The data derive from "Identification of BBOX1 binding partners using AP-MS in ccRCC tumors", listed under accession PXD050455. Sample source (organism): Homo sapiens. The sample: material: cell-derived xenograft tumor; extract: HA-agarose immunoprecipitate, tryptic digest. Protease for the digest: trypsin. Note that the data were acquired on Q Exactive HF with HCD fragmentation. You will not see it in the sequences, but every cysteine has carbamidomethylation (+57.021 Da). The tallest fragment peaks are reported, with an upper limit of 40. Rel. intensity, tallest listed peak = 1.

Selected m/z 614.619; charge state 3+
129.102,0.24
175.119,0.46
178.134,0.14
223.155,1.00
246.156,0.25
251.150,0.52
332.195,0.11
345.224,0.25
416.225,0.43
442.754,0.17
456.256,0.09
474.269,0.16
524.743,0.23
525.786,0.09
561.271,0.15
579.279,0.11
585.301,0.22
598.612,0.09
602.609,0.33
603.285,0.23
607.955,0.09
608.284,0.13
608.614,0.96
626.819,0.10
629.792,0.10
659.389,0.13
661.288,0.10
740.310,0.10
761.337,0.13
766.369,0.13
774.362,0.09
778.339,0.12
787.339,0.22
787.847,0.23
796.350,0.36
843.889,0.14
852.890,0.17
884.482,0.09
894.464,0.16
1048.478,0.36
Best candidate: HIAEDSDRKYEEVAR with an aluminium ion in place of three protons (+23.958 Da) (unlocalised)
Estimated confidence: high
Other candidates: none
Protein: Tropomyosin beta chain (TPM2, P07951)
Organism: Homo sapiens
Precursor neutral mass: 1840.835 Da
Peak annotations: a2 (223.155), precursor-H2O³⁺ (608.614), b2 (251.150), y1 (175.119), y13²⁺ (796.350), y3 (345.224), y2 (246.156), y13-H2O²⁺ iso1 (787.847), y5-H2O (585.301), y13-H2O²⁺ (787.339), y14²⁺ (852.890), y7 (894.464), y4 (474.269), y14-H2O²⁺ (843.889), y6 (766.369), y10²⁺ (626.819), b12-H2O²⁺ (740.310), y4-H2O (456.256), y8²⁺ (525.786)